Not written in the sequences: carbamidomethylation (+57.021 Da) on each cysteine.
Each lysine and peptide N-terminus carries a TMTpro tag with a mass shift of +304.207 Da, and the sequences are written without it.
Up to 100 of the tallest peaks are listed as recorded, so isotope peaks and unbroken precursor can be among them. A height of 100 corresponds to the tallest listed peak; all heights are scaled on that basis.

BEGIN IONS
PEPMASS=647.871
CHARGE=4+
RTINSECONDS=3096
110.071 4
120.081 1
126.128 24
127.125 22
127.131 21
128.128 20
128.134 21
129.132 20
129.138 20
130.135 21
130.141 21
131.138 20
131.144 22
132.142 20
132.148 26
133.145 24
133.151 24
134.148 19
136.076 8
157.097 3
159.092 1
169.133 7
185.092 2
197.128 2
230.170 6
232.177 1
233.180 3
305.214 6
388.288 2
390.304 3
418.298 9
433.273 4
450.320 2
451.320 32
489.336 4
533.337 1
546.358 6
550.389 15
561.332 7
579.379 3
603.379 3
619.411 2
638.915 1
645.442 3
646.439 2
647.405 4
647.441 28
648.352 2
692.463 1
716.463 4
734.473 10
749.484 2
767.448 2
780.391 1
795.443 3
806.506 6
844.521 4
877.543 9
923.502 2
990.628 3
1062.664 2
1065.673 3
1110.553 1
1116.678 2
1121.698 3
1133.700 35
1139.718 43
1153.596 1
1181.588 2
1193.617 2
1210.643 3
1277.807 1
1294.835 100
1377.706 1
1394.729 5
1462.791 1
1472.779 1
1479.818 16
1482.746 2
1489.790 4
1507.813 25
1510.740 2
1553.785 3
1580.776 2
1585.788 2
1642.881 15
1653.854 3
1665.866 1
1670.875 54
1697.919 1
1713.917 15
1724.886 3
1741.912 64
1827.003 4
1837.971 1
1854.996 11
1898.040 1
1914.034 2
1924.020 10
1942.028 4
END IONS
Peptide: QQPHQMRPSLYALSPVK
Confidence: very strong
Calculated monoisotopic mass: 2587.4554 Da; Protein match: Synaptopodin (Synpo, Q9Z327); Location: 794-810
Ions assigned: 1741.912 b12 | 1670.875 b11 | 451.320 y1 | 132.148 reporter ion | 1507.813 b10 | 126.128 reporter ion | 133.151 reporter ion | 133.145 reporter ion | 131.144 reporter ion | 127.125 reporter ion | 130.135 reporter ion | 127.131 reporter ion | 128.134 reporter ion | 130.141 reporter ion | 129.132 reporter ion | 129.138 reporter ion | 131.138 reporter ion | 132.142 reporter ion | 128.128 reporter ion | 134.148 reporter ion | 1479.818 a10 | 1642.881 a11 | 1713.917 a12 | 550.389 y2 | 1854.996 b13 | 1924.020 b14-H2O | 734.473 y4 | 136.076 Y immonium | 169.133 PV-CO internal | 561.332 b2 | 305.214 whole tag | 1394.729 b9 | 716.463 y4-H2O | 433.273 b1 | 1942.028 b14 | 1489.790 b10-H2O | 1827.003 a13 | 110.071 H immonium | 1724.886 b12-NH3 | 1653.854 b11-NH3 | 1210.643 b7 | 157.097 PS-CO internal | 795.443 b4 | 1914.034 a14 | 185.092 PS internal | 1193.617 b7-NH3 | 767.448 a4 | 197.128 PV internal | 923.502 b5 | 1377.706 b9-NH3 | 1837.971 b13-NH3 | 533.337 a2

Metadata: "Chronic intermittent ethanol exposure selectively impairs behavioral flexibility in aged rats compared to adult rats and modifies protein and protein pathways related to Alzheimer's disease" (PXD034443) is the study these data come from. The biological source of the sample is Rattus norvegicus. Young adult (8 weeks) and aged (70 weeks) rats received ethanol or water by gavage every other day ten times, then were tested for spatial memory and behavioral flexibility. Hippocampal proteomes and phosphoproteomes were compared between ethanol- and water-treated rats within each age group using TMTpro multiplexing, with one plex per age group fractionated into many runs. Experimental condition: material: hippocampus; time: young adult (8 weeks old at start); tmt mix: ethanol gavage and water gavage rats; fraction: 16. Proteins were proteolysed with trypsin. Instrument used: Q Exactive HF.